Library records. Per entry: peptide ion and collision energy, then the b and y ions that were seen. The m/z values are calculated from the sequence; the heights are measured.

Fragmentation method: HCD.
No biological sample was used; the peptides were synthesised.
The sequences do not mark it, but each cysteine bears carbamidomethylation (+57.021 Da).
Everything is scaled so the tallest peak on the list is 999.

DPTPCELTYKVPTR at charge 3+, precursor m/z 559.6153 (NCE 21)
213.087=79 <b2>
314.135=229 <b3>
373.219=32 <y3>
382.227=6 <y6++>
432.751=10 <y7++>
472.288=22 <y4>
553.814=19 <y9++>
600.383=8 <y5>
633.829=38 <y10++>
682.356=999 <y11++>
700.261=6 <b6>
732.879=224 <y12++>
864.494=7 <y7>

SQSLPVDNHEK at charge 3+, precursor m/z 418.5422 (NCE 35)
147.113=207 <y1>
216.098=258 <b2>
276.155=42 <y2>
303.130=58 <b3>
413.214=173 <y3>
419.706=999 <y7++>
476.248=58 <y8++>
527.257=203 <y4>
642.284=470 <y5>
741.353=320 <y6>
838.405=462 <y7>

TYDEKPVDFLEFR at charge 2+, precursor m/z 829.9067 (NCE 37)
175.119=130 <y1>
265.118=172 <b2>
322.187=313 <y2>
380.145=295 <b3>
451.230=39 <y3>
509.188=24 <b4>
511.769=18 <y8++>
564.314=41 <y4>
575.816=20 <y9++>
637.283=4 <b5>
640.338=3 <y10++>
697.851=3 <y11++>
711.382=437 <y5>
734.336=8 <b6>
779.383=3 <y12++>
826.409=115 <y6>
925.478=77 <y7>
948.431=3 <b8>
1022.531=999 <y8>
1150.625=74 <y9>
1279.668=36 <y10>
1394.695=55 <y11>

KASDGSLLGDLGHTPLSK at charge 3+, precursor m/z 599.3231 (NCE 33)
147.113=999 <y1>
200.139=266 <b2>
234.145=451 <y2>
341.698=335 <y6++>
370.208=348 <y7++>
402.198=146 <b4>
426.751=265 <y8++>
444.282=760 <y4>
459.220=275 <b5>
512.775=252 <y10++>
545.329=256 <y5>
546.252=239 <b6>
626.320=282 <b13++>
659.336=816 <b7>
676.844=287 <b14++>
739.410=509 <y7>
772.420=235 <b8>
781.912=294 <b16++>
798.915=291 <y16++>
825.428=218 <b17++>
944.468=609 <b10>
1024.542=704 <y10>

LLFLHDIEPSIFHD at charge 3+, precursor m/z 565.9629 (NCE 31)
227.175=454 <b2>
271.104=986 <y2>
358.174=576 <y6++>
370.211=60 <b6++>
374.244=70 <b3>
418.172=529 <y3>
531.256=156 <y4>
583.316=45 <b10++>
605.280=757 <y10++>
618.288=345 <y5>
624.387=39 <b5>
661.822=121 <y11++>
715.341=999 <y6>
735.357=367 <y12++>
739.414=419 <b6>
791.899=164 <y13++>
844.384=98 <y7>
852.498=162 <b7>
957.468=123 <y8>
981.540=153 <b8>
1072.495=237 <y9>
1165.625=34 <b10>
1209.553=79 <y10>

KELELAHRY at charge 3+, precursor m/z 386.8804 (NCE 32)
182.081=21 <y1>
238.124=294 <y3++>
250.639=4 <b4++>
258.145=56 <b2>
273.643=146 <y4++>
330.185=106 <y5++>
338.182=208 <y2>
371.229=88 <b3>
394.706=61 <y6++>
451.248=99 <y7++>
475.241=882 <y3>
500.271=135 <b4>
515.769=83 <y8++>
546.278=999 <y4>
613.356=54 <b5>
659.362=451 <y5>
684.393=5 <b6>
788.405=340 <y6>
901.489=16 <y7>

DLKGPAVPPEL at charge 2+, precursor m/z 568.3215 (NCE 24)
132.102=34 <y1>
229.118=13 <b2>
341.200=4 <b7++>
357.213=11 <b3>
358.197=87 <y3>
389.727=42 <b8++>
414.235=7 <b4>
438.253=14 <b9++>
455.250=999 <y4>
502.774=20 <b10++>
511.287=6 <b5>
554.318=17 <y5>
582.325=19 <b6>
681.393=620 <b7>
722.408=3 <y7>
778.446=39 <b8>
779.430=25 <y8>
875.499=2 <b9>
907.525=20 <y9>
1004.541=30 <b10>

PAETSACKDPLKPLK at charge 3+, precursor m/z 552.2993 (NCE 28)
147.113=258 <y1>
169.097=508 <b2>
298.140=270 <b3>
348.244=221 <y6++>
357.250=431 <y3>
405.758=113 <y7++>
480.708=857 <b9++>
628.855=243 <y11++>
679.379=393 <y12++>
695.481=776 <y6>
717.287=119 <b7>
743.900=949 <y13++>
754.893=207 <b14++>
779.419=999 <y14++>
810.508=265 <y7>

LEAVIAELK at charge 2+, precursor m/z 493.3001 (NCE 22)
147.113=13 <y1>
243.134=651 <b2>
260.197=41 <y2>
287.184=3 <y5++>
314.171=171 <b3>
336.718=3 <y6++>
372.237=11 <y7++>
389.239=22 <y3>
413.239=89 <b4>
436.758=9 <y8++>
460.277=100 <y4>
526.324=21 <b5>
573.361=251 <y5>
597.361=16 <b6>
672.429=174 <y6>
726.403=14 <b7>
743.466=999 <y7>
839.487=5 <b8>
872.509=151 <y8>

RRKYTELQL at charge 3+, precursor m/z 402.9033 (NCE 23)
132.102=242 <y1>
260.160=17 <y2>
417.733=197 <b6++>
474.275=715 <b7++>
538.304=999 <b8++>

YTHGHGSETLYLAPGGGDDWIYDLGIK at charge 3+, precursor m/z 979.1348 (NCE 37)
147.113=900 <y1>
159.113=139 <y3++>
260.197=178 <y2>
265.118=125 <b2>
317.218=439 <y3>
430.302=874 <y4>
435.180=132 <b8++>
485.704=999 <b9++>
542.246=669 <b10++>
545.329=475 <y5>
596.258=407 <b5>
623.778=441 <b11++>
708.393=998 <y6>
740.311=142 <b7>
821.477=464 <y7>
869.354=359 <b8>
970.401=412 <b9>
1007.556=470 <y8>
1083.485=996 <b10>
1122.583=161 <y9>
1246.549=675 <b11>
1359.633=195 <b12>
1408.674=208 <y13>
1430.670=177 <b13>
1505.727=340 <y14>

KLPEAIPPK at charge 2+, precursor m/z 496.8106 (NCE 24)
147.113=33 <y1>
242.186=253 <b2>
244.166=56 <y2>
341.218=414 <y3>
375.231=32 <b7++>
376.221=364 <y7++>
432.763=43 <y8++>
454.302=9 <y4>
468.282=10 <b4>
525.340=24 <y5>
539.319=6 <b5>
652.403=159 <b6>
654.382=22 <y6>
751.435=999 <y7>
846.508=6 <b8>
864.519=150 <y8>

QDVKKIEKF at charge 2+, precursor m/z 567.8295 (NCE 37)
166.086=733 <y1>
244.093=909 <b2>
294.181=999 <y2>
343.161=411 <b3>
423.224=301 <y3>
446.287=311 <y7++>
485.290=543 <b8++>
536.308=264 <y4>
664.403=595 <y5>
792.498=479 <y6>
891.566=520 <y7>

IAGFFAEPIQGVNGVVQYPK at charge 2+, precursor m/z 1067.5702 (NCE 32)
147.113=94 <y1>
185.128=253 <b2>
242.150=509 <b3>
244.166=622 <y2>
389.218=186 <b4>
407.229=338 <y3>
535.287=229 <y4>
536.287=173 <b5>
594.822=20 <y11++>
607.324=101 <b6>
634.356=427 <y5>
651.364=18 <y12++>
699.891=115 <y13++>
733.424=47 <y6>
736.366=106 <b7>
764.412=32 <y14++>
790.446=204 <y7>
833.419=36 <b8>
904.489=299 <y8>
946.503=51 <b9>
1003.557=55 <y9>
1060.579=348 <y10>
1188.637=179 <y11>
1301.721=51 <y12>
1398.774=999 <y13>
1527.817=138 <y14>
1598.854=144 <y15>
1599.853=156 <b16>
1745.922=54 <y16>